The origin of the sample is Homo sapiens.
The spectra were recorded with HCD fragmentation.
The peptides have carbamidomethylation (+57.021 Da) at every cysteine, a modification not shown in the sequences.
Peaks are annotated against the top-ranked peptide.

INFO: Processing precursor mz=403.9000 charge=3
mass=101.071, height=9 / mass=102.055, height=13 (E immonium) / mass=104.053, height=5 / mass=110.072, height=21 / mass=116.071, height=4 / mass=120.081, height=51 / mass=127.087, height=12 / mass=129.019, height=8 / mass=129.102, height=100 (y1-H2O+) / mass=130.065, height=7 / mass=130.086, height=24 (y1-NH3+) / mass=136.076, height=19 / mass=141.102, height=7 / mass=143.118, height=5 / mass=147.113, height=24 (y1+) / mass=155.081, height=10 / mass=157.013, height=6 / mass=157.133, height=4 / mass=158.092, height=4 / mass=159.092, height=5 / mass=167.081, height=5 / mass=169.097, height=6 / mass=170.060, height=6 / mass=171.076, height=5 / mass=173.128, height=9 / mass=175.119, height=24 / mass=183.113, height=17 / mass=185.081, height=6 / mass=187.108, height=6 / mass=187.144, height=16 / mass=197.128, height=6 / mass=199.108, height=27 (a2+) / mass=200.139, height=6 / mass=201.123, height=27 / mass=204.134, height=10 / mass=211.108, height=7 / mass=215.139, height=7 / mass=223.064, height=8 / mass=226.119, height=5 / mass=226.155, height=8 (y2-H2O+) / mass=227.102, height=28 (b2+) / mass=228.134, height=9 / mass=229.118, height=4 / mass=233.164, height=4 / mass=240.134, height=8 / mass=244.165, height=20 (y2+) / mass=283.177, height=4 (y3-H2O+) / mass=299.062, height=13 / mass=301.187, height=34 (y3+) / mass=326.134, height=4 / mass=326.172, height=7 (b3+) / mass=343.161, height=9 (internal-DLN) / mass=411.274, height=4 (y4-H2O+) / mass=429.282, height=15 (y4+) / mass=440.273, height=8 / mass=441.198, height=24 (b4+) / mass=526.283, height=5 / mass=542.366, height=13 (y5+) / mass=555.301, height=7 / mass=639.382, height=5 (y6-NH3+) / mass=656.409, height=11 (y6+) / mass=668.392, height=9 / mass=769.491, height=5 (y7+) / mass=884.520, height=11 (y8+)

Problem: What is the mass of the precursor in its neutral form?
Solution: Taking the proton mass 1.00728 off the m/z and then multiplying by 3 gives 1208.678 Da.

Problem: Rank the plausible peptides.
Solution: PEVDLNLKGPK
Conf.: high, 99%
Could also be: nothing close

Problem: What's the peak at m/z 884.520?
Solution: Ion y8+ is the peak at m/z 884.520: the last 8 residues (DLNLKGPK), charge 1+.

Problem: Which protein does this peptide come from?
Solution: Neuroblast differentiation-associated protein AHNAK (AHNAK, Q09666), residues 4132 to 4142.

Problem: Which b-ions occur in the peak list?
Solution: b2, b3 and b4.

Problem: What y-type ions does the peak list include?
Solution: y1, y2, y3, y4, y5, y6, y7 and y8.